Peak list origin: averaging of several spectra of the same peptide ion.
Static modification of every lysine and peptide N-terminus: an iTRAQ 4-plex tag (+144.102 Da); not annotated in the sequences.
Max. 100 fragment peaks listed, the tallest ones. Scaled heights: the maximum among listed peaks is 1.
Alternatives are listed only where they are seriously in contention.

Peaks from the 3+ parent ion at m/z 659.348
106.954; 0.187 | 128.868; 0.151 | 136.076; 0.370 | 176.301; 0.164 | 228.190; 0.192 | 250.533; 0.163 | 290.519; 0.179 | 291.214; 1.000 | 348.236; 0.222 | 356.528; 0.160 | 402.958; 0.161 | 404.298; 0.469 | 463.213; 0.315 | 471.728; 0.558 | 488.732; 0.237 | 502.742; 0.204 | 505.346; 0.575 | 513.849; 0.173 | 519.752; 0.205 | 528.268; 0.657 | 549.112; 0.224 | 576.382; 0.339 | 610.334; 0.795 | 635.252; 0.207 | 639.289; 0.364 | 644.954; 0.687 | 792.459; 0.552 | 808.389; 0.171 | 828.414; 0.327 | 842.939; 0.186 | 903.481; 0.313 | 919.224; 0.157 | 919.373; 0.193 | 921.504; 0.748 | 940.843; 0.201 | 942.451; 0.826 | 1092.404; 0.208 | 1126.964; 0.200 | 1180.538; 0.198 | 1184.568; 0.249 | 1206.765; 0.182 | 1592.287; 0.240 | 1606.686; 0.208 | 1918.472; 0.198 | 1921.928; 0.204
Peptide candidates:
  INNNNNNIESEATIK	almost certain, 99%
Modifications: only the fixed ones | Intensity explained: 37% | Backbone bonds with an ion: 8 of 14 | Order not shown by the fragments: I1-N6, S10-E11
Peak assignments: y1+ +K 291.214, y2+ +I 404.298, y3+ +T 505.346, y4+ +A 576.382, y6+ +SE 792.459, y7+ +E 921.504, b6+ 828.414, b7+ +N 942.451, b9+ +IE 1184.568, y7-H2O+ 903.481

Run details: The sample analysed here came from Plasmodium falciparum. Method used for fragmentation: HCD.